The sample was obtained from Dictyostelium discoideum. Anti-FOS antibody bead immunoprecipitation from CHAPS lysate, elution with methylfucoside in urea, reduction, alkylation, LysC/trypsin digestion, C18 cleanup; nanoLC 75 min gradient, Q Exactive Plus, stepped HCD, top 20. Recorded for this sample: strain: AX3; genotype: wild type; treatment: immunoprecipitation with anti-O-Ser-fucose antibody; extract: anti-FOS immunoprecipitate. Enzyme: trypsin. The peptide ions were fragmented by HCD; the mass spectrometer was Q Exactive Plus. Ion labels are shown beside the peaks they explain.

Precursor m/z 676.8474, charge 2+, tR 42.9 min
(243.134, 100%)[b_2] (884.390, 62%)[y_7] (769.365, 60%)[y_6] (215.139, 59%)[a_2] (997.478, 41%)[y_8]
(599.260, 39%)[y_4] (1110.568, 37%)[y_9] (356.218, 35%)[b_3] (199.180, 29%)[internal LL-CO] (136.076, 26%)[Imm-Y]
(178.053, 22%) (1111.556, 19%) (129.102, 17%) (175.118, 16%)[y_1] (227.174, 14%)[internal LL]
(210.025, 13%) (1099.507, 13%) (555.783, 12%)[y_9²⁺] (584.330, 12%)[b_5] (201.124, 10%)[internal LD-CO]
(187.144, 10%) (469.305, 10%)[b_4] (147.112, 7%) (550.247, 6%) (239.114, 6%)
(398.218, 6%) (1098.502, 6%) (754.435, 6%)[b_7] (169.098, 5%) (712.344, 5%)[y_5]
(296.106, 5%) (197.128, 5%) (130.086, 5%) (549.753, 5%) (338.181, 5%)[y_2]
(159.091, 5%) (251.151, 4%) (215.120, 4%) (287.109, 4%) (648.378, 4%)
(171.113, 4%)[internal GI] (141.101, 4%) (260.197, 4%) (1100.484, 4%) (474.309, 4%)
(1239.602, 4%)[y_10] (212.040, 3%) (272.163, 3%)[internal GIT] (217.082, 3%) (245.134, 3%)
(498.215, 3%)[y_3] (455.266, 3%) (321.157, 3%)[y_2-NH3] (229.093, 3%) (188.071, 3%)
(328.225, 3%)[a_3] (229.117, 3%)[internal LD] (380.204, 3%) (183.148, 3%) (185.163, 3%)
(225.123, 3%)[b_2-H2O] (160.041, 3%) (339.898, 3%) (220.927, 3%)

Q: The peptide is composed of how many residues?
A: It has 11 residues.

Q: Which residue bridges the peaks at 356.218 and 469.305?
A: The gap amounts to 113.087; the matching residue is leucine or isoleucine (L/I) at residue mass 113.084.

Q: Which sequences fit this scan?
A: IELLDGITC(+57.02)YR 0.99

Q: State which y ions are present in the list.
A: y1, y2, y3, y4, y5, y6, y7, y8, y9 and y10.